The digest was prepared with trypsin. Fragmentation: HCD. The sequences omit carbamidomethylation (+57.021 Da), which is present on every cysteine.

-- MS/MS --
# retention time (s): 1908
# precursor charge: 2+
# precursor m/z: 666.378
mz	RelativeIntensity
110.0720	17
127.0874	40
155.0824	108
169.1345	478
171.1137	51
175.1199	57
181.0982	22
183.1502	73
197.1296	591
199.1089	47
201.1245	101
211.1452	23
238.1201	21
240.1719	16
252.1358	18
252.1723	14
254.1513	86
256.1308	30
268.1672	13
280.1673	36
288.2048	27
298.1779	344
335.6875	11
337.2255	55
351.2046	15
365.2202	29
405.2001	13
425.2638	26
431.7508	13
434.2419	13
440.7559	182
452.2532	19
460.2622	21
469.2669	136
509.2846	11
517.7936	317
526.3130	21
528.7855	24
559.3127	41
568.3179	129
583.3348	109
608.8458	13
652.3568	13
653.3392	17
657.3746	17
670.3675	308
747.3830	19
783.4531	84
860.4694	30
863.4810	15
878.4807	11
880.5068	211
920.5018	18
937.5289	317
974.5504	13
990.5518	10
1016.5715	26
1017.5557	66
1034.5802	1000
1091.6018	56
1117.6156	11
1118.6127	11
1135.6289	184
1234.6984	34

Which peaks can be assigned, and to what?
immonium H (110.0720); internal PG-CO (127.0874); internal PG (155.0824); a(2) (169.1345); internal TP-CO (171.1137); y(1) (175.1199); internal TP-H2O (181.0982); internal PI-CO (183.1502); b(2) (197.1296); internal TP (199.1089); internal VT (201.1245); internal PI (211.1452); internal TPG-H2O (238.1201); internal PGP (252.1358); internal TPG (256.1308); internal GPI (268.1672); b(3)-H2O (280.1673); y(2) (288.2048); b(3) (298.1779); y(6)²⁺ (335.6875); internal PGPI (365.2202); y(3) (425.2638); y(8)-H2O²⁺ (431.7508); b(5)-H2O (434.2419); y(8)²⁺ (440.7559); b(5) (452.2532); y(9)-H2O²⁺ (460.2622); y(9)²⁺ (469.2669); y(4)-NH3 (509.2846); y(10)²⁺ (517.7936); y(4) (526.3130); y(11)-H2O²⁺ (559.3127); y(11)²⁺ (568.3179); y(5) (583.3348); y(12)-H2O²⁺ (608.8458); y(6)-H2O (652.3568); y(6)-NH3 (653.3392); p-H2O²⁺ (657.3746); y(6) (670.3675); y(7) (783.4531); y(8)-NH3 (863.4810); y(8) (880.5068); y(9)-NH3 (920.5018); y(9) (937.5289); y(10)-H2O (1016.5715); y(10)-NH3 (1017.5557); y(10) (1034.5802); y(11)-H2O (1117.6156); y(11)-H2O 13C (1118.6127); y(11) (1135.6289); y(12) (1234.6984)

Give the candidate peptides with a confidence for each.
PVTPGPISGTHLR (confidence 0.99)

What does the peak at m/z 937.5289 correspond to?
The annotation at m/z 937.5289 is y(9), which stands for the last 9 residues (GPISGTHLR), charge 1+.

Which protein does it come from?
Myomesin-3 (MYOM3, Q5VTT5), residues 850 to 862.

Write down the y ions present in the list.
y1, y2, y3, y4, y5, y6, y7, y8, y9, y10, y11 and y12.

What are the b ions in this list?
b2, b3 and b5.